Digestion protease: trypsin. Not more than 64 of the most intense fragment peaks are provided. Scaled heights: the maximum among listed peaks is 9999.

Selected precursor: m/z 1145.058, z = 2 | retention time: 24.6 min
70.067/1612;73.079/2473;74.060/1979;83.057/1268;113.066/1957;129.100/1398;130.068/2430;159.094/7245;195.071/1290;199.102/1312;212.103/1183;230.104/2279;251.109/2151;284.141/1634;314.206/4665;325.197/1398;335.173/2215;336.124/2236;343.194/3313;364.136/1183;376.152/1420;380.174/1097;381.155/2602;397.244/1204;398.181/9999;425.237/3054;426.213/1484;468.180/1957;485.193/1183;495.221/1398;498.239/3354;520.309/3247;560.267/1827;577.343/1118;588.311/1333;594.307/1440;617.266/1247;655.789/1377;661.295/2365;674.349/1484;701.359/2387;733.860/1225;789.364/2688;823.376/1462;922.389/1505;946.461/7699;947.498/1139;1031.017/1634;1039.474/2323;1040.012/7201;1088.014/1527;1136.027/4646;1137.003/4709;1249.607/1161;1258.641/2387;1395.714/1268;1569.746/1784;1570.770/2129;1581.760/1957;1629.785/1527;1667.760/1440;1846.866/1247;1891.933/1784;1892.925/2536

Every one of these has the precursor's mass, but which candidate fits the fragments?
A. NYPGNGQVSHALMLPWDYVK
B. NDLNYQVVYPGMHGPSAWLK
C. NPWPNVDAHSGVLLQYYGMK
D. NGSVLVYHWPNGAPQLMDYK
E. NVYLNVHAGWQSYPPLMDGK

It is C, NPWPNVDAHSGVLLQYYGMK. Matched b and y ion counts: 1 for A, 3 for B, 16 for C, 2 for D and 3 for E.

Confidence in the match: 99%
Assignments: b3+ (398.18), y17++ (946.46), imm. W (159.09), parent-H2O++ (1136.03), y4+ (498.24), y6+ (789.36), b3-NH3+ (381.16), y17+ isotope (1892.93), y11+ (1258.64), y5+ (661.30), y18++ (1039.47), y3+ (335.17), y14+ (1581.76), y17+ (1891.93), internal PW (284.14), y18-NH3++ (1031.02), imm. P (70.07), y19++ (1088.01), b7+ (823.38), internal PWPNV (594.31), y1-H2O+ (129.10), b4+ (495.22), b2-NH3+ (195.07), y12+ (1395.71), y13++ (733.86), b2+ (212.10), b3-H2O+ (380.17)